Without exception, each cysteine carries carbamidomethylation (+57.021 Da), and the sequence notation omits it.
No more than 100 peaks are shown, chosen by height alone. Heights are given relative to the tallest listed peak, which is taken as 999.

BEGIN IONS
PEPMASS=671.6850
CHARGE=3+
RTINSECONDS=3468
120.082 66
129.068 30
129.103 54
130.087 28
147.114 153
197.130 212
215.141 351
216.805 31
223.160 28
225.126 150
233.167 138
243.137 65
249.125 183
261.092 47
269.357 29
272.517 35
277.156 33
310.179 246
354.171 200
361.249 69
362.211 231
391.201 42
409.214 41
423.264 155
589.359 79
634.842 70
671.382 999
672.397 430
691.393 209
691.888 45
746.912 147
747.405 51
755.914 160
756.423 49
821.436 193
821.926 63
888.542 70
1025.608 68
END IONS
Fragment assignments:
y1 147.114
y3 361.249
y5 589.359
y8 888.542
y9 1025.608
y11++ 634.842
y12++ 691.393
y13++ 755.914
y14++ 821.436
b2 243.137
y1-H2O 129.103
y1-NH3 130.087
y13-H2O++ 746.912
y13-NH3++ 747.405
b2-H2O 225.126
b3-H2O 354.171
a2 215.141
int(EM) 261.092
y12++ isotope 691.888
Call: ELEMELNEHSLVIDTLK, firm
Monoisotopic mass: 2012.0136 Da
Bonds covered: 10 of 16
Taxon: Homo sapiens
Precursor neutral mass: 2012.033 Da

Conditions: The sample was taken from Homo sapiens. Fragmentation: HCD.